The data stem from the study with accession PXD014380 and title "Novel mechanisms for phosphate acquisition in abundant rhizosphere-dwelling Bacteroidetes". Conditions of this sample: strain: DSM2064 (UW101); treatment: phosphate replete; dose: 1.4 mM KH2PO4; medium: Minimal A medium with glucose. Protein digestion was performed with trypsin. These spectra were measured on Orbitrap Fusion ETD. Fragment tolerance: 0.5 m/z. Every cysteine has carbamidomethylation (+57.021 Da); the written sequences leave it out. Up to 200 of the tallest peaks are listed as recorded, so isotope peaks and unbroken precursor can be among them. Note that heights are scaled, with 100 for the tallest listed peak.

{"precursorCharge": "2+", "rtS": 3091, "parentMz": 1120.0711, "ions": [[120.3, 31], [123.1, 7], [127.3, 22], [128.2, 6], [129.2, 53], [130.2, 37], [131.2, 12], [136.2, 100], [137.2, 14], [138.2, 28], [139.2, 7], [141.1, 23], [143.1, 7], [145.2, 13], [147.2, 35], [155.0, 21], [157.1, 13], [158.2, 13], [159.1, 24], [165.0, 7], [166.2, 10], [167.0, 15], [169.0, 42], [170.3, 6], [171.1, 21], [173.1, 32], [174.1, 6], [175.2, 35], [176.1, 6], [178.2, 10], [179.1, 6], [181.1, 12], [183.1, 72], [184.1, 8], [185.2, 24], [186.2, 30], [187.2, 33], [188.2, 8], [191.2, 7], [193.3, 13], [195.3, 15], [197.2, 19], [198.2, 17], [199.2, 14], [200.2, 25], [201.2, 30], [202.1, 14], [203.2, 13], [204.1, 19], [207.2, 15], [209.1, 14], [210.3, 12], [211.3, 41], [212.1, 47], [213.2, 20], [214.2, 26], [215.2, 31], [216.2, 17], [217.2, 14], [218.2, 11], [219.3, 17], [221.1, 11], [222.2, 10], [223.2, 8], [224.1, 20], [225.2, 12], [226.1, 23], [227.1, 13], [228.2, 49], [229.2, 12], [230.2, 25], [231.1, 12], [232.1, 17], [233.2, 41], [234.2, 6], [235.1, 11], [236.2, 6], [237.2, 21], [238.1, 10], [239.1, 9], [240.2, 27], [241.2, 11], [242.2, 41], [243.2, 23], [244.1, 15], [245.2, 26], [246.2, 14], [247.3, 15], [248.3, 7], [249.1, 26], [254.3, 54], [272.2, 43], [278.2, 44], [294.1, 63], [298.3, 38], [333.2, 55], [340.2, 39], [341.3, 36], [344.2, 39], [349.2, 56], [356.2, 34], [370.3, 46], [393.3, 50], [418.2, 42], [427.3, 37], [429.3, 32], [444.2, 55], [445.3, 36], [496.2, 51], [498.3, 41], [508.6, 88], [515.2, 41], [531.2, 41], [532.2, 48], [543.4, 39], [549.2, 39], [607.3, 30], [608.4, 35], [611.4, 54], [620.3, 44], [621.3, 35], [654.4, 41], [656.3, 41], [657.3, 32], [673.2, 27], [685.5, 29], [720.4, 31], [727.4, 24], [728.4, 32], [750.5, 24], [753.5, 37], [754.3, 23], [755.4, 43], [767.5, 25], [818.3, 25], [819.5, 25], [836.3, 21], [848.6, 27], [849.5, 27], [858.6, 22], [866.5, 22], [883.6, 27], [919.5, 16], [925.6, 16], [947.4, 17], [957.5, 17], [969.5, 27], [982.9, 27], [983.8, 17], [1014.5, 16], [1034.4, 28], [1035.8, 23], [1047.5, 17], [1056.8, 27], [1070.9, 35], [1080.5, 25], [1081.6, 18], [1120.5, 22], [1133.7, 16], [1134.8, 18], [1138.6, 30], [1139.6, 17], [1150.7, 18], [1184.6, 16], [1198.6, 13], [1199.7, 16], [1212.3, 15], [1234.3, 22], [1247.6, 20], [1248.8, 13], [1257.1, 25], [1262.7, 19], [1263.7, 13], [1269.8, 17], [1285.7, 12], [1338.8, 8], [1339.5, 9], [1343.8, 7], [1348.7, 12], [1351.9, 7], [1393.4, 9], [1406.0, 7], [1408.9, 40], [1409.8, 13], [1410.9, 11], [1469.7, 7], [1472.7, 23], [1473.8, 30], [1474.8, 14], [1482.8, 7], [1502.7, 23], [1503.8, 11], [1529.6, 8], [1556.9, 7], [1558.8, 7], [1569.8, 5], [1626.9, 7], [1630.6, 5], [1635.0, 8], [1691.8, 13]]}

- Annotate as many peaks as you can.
  147.2 y1, 294.1 y2, 393.3 y3, 607.3 y5, 720.4 y6, 819.5 y7, 947.4 y8, 1133.7 y10, 1262.7 y11, 1472.7 y13, 159.1 b2, 272.2 b3, 549.2 b5, 620.3 b6, 767.5 b7, 129.2 y1-H2O, 141.1 b2-H2O, 254.3 b3-H2O, 532.2 b5-NH3, 750.5 b7-NH3, 836.3 a8, 136.2 immonium Y, 1263.7 y11 isotope

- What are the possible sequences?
  ASIYNAM[+15.9949]PIESVQVLVDVM[+15.9949]K
Est. probability: 0.99

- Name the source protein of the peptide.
  Phosphoserine aminotransferase (serC, A0A444VUA8, Flavobacterium anhuiense), residues 331 to 350.

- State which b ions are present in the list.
  b2, b3, b5, b6 and b7.

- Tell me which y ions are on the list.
  y1, y2, y3, y5, y6, y7, y8, y10, y11 and y13.